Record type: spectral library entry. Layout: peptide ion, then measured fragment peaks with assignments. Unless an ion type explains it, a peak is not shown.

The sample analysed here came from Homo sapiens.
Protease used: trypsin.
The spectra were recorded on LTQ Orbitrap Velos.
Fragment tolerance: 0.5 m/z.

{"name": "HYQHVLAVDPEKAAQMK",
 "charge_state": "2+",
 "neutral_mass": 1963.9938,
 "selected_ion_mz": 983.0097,
 "mz_values": [665.3, 666.3, 750.2, 760.4, 778.4, 824.1, 849.4, 850.2, 885.3, 902.4, 903.3, 910.0, 914.5, 930.4, 948.4, 949.4, 1063.4, 1064.3, 1116.6, 1117.5, 1143.4, 1187.4, 1188.5, 1289.6, 1300.6, 1301.6, 1400.6, 1559.7, 1647.7],
 "intensity_values": [29, 8, 4, 5, 40, 23, 33, 18, 14, 100, 28, 45, 12, 32, 59, 12, 71, 56, 12, 4, 5, 15, 11, 4, 30, 16, 7, 12, 9],
 "ion": ["b5", "b5+i", "a6", "b6-H2O", "b6", "y15-H2O²⁺", "b7", "b7+i", "y8-NH3", "y8", "y8+i", "b16²⁺", "y16²⁺", "b8-H2O", "b8", "b8+i", "b9", "b9+i", "y10", "y10+i", "b10-NH3", "y11", "y11+i", "b11", "y12", "y12+i", "b12-NH3", "b14", "y15-NH3"]}
ID confidence: 0.99

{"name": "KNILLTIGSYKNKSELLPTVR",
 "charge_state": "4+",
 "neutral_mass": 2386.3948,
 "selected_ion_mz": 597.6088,
 "mz_values": [236.5, 472.2, 473.2, 569.0, 585.4, 639.7, 698.6, 716.2, 724.5, 753.8, 768.1, 787.9, 796.5, 853.3],
 "intensity_values": [15, 100, 15, 20, 27, 19, 11, 15, 7, 49, 4, 16, 41, 14],
 "ion": ["y4²⁺", "y4", "y4+i", "y15³⁺", "y5", "b17³⁺", "y6", "y19³⁺ or y12-NH3²⁺", "y12²⁺", "y20³⁺", "y13²⁺", "y14-NH3²⁺ or y14-H2O²⁺", "b7 or y14²⁺", "y15²⁺ or b8"]}
ID confidence: 0.99

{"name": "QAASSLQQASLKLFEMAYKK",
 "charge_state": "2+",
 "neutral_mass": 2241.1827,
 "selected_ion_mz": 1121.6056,
 "mz_values": [640.4, 769.6, 797.4, 814.4, 867.4, 868.4, 869.4, 916.3, 917.5, 986.8, 1022.1, 1029.6, 1039.5, 1048.9, 1057.8, 1112.7, 1157.5, 1309.8, 1326.6, 1357.6, 1358.6, 1428.7, 1539.8, 1556.6, 1557.7, 1716.9],
 "intensity_values": [36, 30, 19, 10, 26, 66, 10, 32, 14, 36, 81, 67, 100, 99, 39, 39, 26, 46, 14, 19, 14, 32, 19, 39, 11, 29],
 "ion": ["y5", "y6", "b8-NH3", "b8", "b9-H2O", "b9-NH3", "b9-NH3+i", "y7", "y7+i", "y17²⁺", "y18²⁺", "y8", "b19-H2O²⁺", "b19²⁺ or y19-H2O²⁺", "y19²⁺", "p-H2O²⁺", "y9", "b13-NH3", "b13", "y11", "y11+i", "y12", "y13-NH3", "y13", "y13+i", "b16-NH3"]}
ID confidence: 0.99